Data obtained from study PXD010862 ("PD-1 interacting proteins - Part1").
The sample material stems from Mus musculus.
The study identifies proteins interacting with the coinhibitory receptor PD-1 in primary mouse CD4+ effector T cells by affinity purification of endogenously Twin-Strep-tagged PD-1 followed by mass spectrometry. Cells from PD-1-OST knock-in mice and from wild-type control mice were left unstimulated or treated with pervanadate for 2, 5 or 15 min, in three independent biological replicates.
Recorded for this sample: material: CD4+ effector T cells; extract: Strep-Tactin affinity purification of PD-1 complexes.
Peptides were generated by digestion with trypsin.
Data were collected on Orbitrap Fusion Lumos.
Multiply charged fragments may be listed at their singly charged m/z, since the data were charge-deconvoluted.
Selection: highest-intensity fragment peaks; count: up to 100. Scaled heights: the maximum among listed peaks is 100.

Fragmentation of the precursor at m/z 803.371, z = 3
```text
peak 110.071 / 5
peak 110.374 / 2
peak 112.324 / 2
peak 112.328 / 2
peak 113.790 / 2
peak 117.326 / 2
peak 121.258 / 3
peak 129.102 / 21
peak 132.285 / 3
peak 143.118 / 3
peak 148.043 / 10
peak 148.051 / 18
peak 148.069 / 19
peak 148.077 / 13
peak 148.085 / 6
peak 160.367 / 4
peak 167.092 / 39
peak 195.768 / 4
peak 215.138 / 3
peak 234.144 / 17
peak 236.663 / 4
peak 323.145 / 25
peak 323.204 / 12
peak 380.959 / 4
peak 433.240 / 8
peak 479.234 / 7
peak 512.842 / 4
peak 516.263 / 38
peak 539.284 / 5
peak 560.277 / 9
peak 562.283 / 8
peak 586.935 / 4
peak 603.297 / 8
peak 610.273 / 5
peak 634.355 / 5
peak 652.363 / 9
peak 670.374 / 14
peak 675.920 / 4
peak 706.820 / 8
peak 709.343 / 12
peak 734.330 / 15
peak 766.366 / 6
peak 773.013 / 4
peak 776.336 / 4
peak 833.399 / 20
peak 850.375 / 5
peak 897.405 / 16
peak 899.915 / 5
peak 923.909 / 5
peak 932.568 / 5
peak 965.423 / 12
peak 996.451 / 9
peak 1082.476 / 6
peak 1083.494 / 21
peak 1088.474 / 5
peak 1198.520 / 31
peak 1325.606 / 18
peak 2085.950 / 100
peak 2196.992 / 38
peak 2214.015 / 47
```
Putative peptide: H[+57.0215]QGVMVGMGQKDSYVGDEAQSK, probability 75%; or [+57.0215]-HQGVMVGMGQKDSYVGDEAQSK, probability 10%
Matched peaks (first sequence): 234.144 is y2, 433.240 is y4, 562.283 is y5, 734.330 is y7, 833.399 is y8, 996.451 is y9, 1083.494 is y10, 1198.520 is y11, 850.375 is y16++, 899.915 is y17++, 2085.950 is y20, 2214.015 is y21, 323.145 is b2, 479.234 is b4, 610.273 is b5, 709.343 is b6, 766.366 is b7, 897.405 is b8, 1082.476 is b10, 1325.606 is b12, 706.820 is b13++, 923.909 is b17++, 129.102 is y1-H2O, 2196.992 is y21-NH3, 167.092 is a1, 110.071 is immonium H